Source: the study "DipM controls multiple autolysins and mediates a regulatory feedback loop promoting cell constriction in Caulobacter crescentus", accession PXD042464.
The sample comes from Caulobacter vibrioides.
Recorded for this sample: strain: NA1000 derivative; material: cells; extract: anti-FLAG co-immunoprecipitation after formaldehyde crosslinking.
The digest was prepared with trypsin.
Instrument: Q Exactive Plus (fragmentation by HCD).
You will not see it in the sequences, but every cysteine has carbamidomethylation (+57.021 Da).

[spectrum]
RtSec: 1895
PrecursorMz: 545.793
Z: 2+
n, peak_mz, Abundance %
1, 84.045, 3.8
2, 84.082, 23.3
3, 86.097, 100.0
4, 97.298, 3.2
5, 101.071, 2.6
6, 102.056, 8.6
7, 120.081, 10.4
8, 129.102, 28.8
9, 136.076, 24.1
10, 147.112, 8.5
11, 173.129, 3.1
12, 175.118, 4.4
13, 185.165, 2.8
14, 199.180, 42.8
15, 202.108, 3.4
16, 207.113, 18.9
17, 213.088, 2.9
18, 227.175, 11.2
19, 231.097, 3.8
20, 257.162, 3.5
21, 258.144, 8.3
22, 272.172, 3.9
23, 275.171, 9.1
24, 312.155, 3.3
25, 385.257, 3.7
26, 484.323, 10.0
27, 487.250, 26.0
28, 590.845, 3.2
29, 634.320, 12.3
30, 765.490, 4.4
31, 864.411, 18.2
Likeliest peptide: LLTEFPDQK
Match confidence: firm
Other candidates: nothing close
Modifications: none | Formula: C50H79N11O16 | Calculated mass: 1089.5706 Da | Bond coverage: 5 of 8 | Source protein: Cytochrome P450 CypX (CCNA_00995, A0A0H3C733) | Protein positions: 299-307 | Species: Caulobacter vibrioides | Measured neutral mass: 1089.571 Da
Fragment ions: 84.05 -> immonium E-18 | 84.08 -> immonium K-17 | 86.10 -> immonium L/I | 101.07 -> immonium Q | 102.06 -> immonium E | 120.08 -> immonium F | 129.10 -> y1-18 | 147.11 -> y1 | 199.18 -> a2 | 213.09 -> int(PD) | 227.18 -> b2 | 231.10 -> int(TE) | 257.16 -> y2-18 | 258.14 -> y2-17 | 275.17 -> y2 | 487.25 -> y4 | 634.32 -> y5 | 864.41 -> y7